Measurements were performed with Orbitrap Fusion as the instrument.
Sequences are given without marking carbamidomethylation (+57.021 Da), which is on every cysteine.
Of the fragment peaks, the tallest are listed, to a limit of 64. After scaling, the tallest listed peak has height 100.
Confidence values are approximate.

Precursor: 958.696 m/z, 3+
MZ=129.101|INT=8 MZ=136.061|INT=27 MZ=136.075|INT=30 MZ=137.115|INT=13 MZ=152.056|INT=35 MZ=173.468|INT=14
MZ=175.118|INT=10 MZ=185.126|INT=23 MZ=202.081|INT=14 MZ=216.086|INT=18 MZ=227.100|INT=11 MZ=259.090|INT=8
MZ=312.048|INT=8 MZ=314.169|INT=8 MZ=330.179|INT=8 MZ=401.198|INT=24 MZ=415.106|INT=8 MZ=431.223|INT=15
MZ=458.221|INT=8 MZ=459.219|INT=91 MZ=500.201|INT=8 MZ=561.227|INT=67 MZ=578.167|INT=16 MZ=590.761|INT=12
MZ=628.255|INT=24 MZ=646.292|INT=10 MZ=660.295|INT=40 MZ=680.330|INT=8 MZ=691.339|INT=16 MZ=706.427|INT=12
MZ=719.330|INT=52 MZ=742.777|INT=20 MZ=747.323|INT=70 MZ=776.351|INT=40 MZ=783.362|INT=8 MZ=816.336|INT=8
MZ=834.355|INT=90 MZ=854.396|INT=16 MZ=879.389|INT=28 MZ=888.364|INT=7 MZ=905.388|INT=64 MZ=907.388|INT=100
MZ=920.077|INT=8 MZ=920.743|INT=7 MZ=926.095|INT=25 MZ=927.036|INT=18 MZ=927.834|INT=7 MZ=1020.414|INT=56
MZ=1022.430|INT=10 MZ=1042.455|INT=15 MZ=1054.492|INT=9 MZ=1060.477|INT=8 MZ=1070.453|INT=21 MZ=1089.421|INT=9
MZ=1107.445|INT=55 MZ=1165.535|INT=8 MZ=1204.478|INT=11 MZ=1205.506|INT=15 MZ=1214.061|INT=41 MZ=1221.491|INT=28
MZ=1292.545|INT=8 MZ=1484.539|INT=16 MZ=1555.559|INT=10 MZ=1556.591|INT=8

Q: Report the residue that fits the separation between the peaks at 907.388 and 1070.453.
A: The spacing of 163.065 matches tyrosine (Y), whose residue mass is 163.063.

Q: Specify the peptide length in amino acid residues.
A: Residues: 24.

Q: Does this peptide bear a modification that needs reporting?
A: Yes. Modification list: a heavy SILAC label on R1, phosphorylation on S9 and a heavy SILAC label on R24.

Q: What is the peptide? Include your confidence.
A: R[Label:13C(6)15N(4)]YEPYGMYS[Phospho]DDDANSDASSVCSER[Label:13C(6)15N(4)] (near certain)

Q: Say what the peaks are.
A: 136.075 -> Y immonium, 185.126 -> y1+, 202.081 -> NS internal, 227.100 -> EP internal, 314.169 -> y2+, 330.179 -> b2+, 401.198 -> y3+, 431.223 -> a3+, 459.219 -> b3+, 561.227 -> y4+, 660.295 -> y5+, 691.339 -> a5+, 719.330 -> b5+, 742.777 -> b12-H3PO4++, 747.323 -> y6+, 776.351 -> b6+, 816.336 -> y7-H2O+, 834.355 -> y7+, 879.389 -> a7+, 888.364 -> y8-NH3+, 905.388 -> y8+, 907.388 -> b7+, 927.834 -> b15++, 1020.414 -> y9+, 1042.455 -> a8+, 1070.453 -> b8+, 1107.445 -> y10+, 1204.478 -> y11-NH3+, 1221.491 -> y11+, 1292.545 -> y12+, 1484.539 -> b12-H3PO4+

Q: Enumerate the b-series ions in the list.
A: b2, b3, b5, b6, b7, b8 and b15.

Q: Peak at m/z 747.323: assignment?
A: m/z 747.323 is labelled y6+, which refers to the last 6 residues (SVCSER), charge 1+.